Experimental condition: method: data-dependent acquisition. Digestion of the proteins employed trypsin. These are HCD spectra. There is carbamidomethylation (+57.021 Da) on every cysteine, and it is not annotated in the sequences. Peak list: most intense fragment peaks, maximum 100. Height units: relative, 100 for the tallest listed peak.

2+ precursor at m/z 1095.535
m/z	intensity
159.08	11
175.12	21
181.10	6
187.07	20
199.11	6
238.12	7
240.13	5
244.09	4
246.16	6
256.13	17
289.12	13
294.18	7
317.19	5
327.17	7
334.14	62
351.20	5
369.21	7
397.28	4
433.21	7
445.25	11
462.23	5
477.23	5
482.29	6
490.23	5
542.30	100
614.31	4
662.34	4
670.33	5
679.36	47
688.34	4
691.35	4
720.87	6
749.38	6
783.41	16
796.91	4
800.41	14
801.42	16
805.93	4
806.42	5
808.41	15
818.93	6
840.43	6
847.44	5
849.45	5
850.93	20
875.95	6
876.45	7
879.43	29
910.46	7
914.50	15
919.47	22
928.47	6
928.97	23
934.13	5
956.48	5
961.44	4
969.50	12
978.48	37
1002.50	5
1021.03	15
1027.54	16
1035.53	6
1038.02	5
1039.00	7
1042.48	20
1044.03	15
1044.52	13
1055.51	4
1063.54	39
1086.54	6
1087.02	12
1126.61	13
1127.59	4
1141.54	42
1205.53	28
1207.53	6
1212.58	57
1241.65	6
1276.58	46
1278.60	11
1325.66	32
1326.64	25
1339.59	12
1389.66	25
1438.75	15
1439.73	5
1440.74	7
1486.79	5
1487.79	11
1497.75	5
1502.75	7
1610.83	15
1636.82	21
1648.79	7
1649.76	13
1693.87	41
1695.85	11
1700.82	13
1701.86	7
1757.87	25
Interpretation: DAFVGPTLIAYSM[Oxidation]EHPGAAAR
Confidence: 99%
Matched intensity: 68%
Measured neutral mass: 2189.055 Da
Residues whose order the peaks leave open: P6-T7, S12-M13, G17-A18
Matched peaks: 542.30 (y(6)), 334.14 (b(3)), 1212.58 (y(12)-CH4SO), 679.36 (y(7)), 1276.58 (y(12)), 1141.54 (y(11)-CH4SO), 1693.87 (y(17)-CH4SO), 1063.54 (prec-CH4SO++), 978.48 (y(10)-CH4SO), 1325.66 (y(13)-CH4SO), 879.43 (y(17)++), 1205.53 (y(11)), 1389.66 (y(13)), 1757.87 (y(17)), 928.97 (y(18)++), 175.12 (y(1)), 850.93 (y(16)++), 1042.48 (y(10)), 187.07 (b(2)), 256.13 (internal GPT), 783.41 (b(8)-H2O), 801.42 (b(8)), 808.41 (y(8)), 1438.75 (y(14)-CH4SO), 914.50 (b(9)), 1700.82 (y(16)), 1087.02 (prec-NH3++), 159.08 (a(2)), 445.25 (y(5)), 369.21 (internal GPTL), 238.12 (internal GPT-H2O), 433.21 (b(4)), 1502.75 (y(14)), 818.93 (y(16)-CH4SO++), 246.16 (y(2)), 181.10 (internal PT-H2O), 1086.54 (prec-H2O++), 199.11 (internal PT), 317.19 (y(3)), 490.23 (b(5)), 1038.02 (y(20)++), 847.44 (y(17)-CH4SO++), 1002.50 (y(19)++), 670.33 (b(7)-H2O), 462.23 (a(5)), 688.34 (b(7)), 662.34 (y(7)-NH3)